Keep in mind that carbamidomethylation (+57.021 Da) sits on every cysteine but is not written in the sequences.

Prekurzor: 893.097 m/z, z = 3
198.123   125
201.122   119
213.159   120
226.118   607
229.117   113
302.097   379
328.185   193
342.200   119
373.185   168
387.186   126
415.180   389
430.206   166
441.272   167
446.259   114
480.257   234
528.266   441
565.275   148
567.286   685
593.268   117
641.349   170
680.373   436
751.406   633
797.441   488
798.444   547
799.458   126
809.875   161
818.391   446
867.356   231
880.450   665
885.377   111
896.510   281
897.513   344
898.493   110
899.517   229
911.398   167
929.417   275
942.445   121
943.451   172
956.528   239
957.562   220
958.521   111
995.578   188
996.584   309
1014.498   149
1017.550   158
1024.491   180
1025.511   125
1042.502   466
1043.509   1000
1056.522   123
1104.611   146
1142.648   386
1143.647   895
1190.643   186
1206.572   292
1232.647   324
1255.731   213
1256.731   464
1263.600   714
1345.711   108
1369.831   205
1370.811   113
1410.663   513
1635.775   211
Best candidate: LGAEVDEASGIPQFGYYEAISSFAR, high, 90%
PTMs: none
Molecular formula: C121H177N29O40
Monoisotopic mass: 2676.2708 Da
Explained intensity: 43%
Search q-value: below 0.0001
Neutral mass: 2676.269 Da
Fragment assignments:
  373.185 int. PQF
  415.180 int. AEVD
  430.206 int. PQFG
  480.257 y4
  567.286 y5
  593.268 int. PQFGY
  680.373 y6
  751.406 y7
  809.875 y14-NH3++
  818.391 y14++
  880.450 y8
  929.417 b10
  1024.491 b11-H2O
  1025.511 y9-H2O
  1042.502 b11
  1043.509 y9
  1206.572 y10
  1263.600 y11
  1410.663 y12
  1635.775 y14

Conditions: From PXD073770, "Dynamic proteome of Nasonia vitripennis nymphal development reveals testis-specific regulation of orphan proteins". Sampled organism(s): Nasonia vitripennis. Proteins were cut into peptides with trypsin. The spectra were recorded on Q Exactive HF.